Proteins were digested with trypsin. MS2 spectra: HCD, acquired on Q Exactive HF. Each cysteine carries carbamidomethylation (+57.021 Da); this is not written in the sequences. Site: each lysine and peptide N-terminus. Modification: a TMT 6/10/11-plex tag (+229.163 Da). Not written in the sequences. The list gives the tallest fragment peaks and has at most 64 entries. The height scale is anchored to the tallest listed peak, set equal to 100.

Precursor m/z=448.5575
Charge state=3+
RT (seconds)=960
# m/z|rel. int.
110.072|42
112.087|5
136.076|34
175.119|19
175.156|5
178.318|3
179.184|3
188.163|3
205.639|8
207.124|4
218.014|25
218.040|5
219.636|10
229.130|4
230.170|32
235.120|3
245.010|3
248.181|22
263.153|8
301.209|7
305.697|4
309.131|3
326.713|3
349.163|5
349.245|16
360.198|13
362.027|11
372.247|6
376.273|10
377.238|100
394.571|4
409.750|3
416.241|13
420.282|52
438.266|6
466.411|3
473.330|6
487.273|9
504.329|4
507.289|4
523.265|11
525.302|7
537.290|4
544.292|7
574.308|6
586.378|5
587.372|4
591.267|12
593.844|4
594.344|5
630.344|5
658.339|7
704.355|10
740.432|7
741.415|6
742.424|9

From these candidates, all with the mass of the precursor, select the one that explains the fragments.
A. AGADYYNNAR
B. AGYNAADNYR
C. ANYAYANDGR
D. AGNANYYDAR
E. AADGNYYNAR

E. How many b and y ions match? 4 for A, 2 for B, 2 for C, 2 for D and 8 for E.

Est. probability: 0.99
Peak labels: Imm-Y = 136.076, intact tag = 230.170, y1 = 175.119, y3 = 360.198, y4 = 523.265, b3 = 487.273, b4 = 544.292, b1 = 301.209, b5 = 658.339, b2 = 372.247, Imm-R-NH3 = 112.087, a5 = 630.344, y2-NH3 = 229.130